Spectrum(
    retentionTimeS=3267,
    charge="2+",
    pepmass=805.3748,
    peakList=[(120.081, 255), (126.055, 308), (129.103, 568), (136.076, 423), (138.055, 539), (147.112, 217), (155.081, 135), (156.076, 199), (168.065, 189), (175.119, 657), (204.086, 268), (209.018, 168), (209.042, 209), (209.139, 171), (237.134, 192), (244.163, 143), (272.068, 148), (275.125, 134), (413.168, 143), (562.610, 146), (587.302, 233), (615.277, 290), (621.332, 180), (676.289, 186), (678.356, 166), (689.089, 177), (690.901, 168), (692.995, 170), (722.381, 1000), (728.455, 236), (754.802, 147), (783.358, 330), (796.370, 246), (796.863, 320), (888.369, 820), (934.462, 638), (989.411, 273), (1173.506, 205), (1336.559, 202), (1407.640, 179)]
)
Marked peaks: 175.119 (y1) | 621.332 (y5) | 722.381 (y6) | 934.462 (y8) | 272.068 (b2) | 676.289 (b5) | 888.369 (b7) | 989.411 (b8) | 1173.506 (b10) | 1336.559 (b11) | 587.302 (y10-18^2) | 796.370 (precursor-18^2) | 796.863 (precursor-17^2) | 120.081 (immonium F) | 136.076 (immonium Y)
Best match: (-17.03)-QC(+57.02)FTRPDTPSYVR
Posterior probability: 0.99
Modifications: cyclisation to pyroglutamate on the N-terminus and carbamidomethylation on C2
Elemental formula: C70H104N20O22S
Intensity explained: 51%
Bonds covered: 7 of 12
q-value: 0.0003

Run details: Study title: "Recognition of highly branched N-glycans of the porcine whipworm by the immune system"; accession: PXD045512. Taxonomy: Trichuris suis. SDS-PAGE band excised, reduced, alkylated, in-gel trypsin digestion; nano-LC on Acclaim PepMap C18 (25 cm) with acetonitrile/formic acid gradient; Q Exactive HF Orbitrap, positive mode, top-10 HCD data-dependent acquisition. The protease here was trypsin.